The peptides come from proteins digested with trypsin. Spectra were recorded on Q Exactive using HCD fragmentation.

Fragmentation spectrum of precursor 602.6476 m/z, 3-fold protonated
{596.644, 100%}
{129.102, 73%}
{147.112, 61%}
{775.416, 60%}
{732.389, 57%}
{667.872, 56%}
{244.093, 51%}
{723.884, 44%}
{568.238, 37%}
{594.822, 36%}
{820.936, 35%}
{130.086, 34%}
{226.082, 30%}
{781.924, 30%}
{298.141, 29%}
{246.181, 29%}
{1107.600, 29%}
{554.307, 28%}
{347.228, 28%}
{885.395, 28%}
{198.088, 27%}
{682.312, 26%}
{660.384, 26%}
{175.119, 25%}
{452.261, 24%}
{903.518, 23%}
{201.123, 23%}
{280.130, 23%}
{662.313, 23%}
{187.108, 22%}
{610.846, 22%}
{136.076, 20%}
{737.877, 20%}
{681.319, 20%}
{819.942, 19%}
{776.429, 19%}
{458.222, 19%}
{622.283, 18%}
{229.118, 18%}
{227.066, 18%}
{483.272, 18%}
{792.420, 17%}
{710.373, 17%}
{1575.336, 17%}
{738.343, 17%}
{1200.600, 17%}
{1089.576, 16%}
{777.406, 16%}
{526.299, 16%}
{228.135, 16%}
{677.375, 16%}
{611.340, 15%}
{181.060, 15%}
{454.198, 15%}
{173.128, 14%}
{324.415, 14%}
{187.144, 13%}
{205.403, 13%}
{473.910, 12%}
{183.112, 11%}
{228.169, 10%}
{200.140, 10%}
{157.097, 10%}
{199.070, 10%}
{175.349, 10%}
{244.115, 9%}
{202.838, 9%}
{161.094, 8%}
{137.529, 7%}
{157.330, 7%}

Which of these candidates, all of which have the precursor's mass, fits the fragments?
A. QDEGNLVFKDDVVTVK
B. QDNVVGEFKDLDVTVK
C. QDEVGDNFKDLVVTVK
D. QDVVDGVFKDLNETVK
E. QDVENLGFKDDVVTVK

Which one? E, QDVENLGFKDDVVTVK. Matches (b and y ions) = 9 for A, 5 for B, 6 for C, 6 for D and 14 for E.

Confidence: high
Fragment annotation:
129.102	y1-H2O+
130.086	y1-NH3+
147.112	y1+
173.128	int(VT-CO)
183.112	int(VT-H2O)
200.140	int(NL-CO)
201.123	int(VT)
226.082	b2-H2O+
227.066	b2-NH3+
228.135	int(NL)
228.169	y2-H2O+
229.118	int(VE)
244.093	b2+
246.181	y2+
347.228	y3+
452.261	y8++
454.198	b4-H2O+
458.222	int(KDDV)
554.307	y10++
568.238	b5-H2O+
596.644	precursor-H2O+++
610.846	y11++
622.283	b11-H2O++
660.384	y6+
667.872	y12++
681.319	b6-H2O+
723.884	y13-NH3++
732.389	y13++
738.343	b7-H2O+
775.416	y7+
781.924	y14++
903.518	y8+
1107.600	y10+